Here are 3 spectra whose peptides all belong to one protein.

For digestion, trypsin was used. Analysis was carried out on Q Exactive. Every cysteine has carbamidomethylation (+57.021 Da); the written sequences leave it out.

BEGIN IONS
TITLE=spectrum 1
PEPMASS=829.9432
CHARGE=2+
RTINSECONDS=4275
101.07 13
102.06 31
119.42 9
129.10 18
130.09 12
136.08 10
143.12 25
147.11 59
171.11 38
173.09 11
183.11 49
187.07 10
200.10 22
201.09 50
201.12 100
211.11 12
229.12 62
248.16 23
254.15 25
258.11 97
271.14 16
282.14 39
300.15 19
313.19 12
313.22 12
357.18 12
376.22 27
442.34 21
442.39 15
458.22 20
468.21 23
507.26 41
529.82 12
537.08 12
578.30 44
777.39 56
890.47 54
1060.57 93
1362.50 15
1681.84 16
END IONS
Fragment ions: 101.07 -> Imm-Q | 102.06 -> a1 | 129.10 -> y1-H2O | 130.09 -> y1-NH3 | 143.12 -> int. VA-CO | 147.11 -> y1 | 171.11 -> int. VA | 173.09 -> int. AT | 187.07 -> int. EG | 200.10 -> int. AQ | 201.09 -> int. AE | 201.12 -> a2 | 211.11 -> b2-H2O | 229.12 -> b2 | 248.16 -> y2 | 258.11 -> int. AEG | 271.14 -> int. AQA | 282.14 -> b3-H2O | 300.15 -> b3 | 313.19 -> int. IAQ | 357.18 -> int. VAEG | 376.22 -> y4 | 468.21 -> b5-H2O | 507.26 -> y5 | 578.30 -> y6 | 777.39 -> y8 | 890.47 -> y9 | 1060.57 -> y11
Ranked matches: {"EVAEGIGIIAQAMGATK": "very strong"}

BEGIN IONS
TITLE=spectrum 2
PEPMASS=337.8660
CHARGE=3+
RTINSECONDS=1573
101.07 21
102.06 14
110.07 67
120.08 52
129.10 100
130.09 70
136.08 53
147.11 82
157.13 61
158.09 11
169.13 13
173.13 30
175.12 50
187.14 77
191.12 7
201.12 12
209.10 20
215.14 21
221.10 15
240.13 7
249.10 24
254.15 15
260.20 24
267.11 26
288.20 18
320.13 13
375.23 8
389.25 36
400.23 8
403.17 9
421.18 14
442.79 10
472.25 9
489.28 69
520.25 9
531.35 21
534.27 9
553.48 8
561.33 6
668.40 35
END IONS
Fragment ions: 102.06 -> Imm-E | 110.07 -> Imm-H | 129.10 -> y1-H2O | 130.09 -> y1-NH3 | 147.11 -> y1 | 187.14 -> a2 | 215.14 -> b2 | 260.20 -> y2 | 531.35 -> y5 | 534.27 -> b5-H2O | 668.40 -> y6
Ranked matches: {"TLEHATVIK": "very strong"}

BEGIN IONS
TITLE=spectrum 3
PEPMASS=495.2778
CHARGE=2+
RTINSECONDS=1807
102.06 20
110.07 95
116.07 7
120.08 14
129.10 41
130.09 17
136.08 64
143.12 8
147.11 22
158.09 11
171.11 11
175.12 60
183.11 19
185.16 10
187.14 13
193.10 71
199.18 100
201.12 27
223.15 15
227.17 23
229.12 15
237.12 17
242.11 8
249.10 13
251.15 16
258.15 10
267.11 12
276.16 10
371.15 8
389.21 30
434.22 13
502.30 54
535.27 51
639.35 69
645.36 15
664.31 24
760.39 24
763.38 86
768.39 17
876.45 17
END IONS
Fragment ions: 102.06 -> Imm-E | 129.10 -> y1-H2O | 130.09 -> y1-NH3 | 147.11 -> y1 | 199.18 -> a2 | 227.17 -> b2 | 258.15 -> y2-H2O | 276.16 -> y2 | 434.22 -> y4 | 535.27 -> y5 | 664.31 -> y6 | 763.38 -> y7 | 876.45 -> y8
Ranked matches: {"IIVETGTEK": "very strong"}

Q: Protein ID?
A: 4Fe-4S ferredoxin-type domain-containing protein (HMPREF9195_00940, A0AA87TF56, Treponema medium).

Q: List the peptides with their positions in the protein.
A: EVAEGIGIIAQAMGATK (183-199), IIVETGTEK (200-208), TLEHATVIK (281-289).

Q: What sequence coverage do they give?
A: 8% (35 of 425 residues).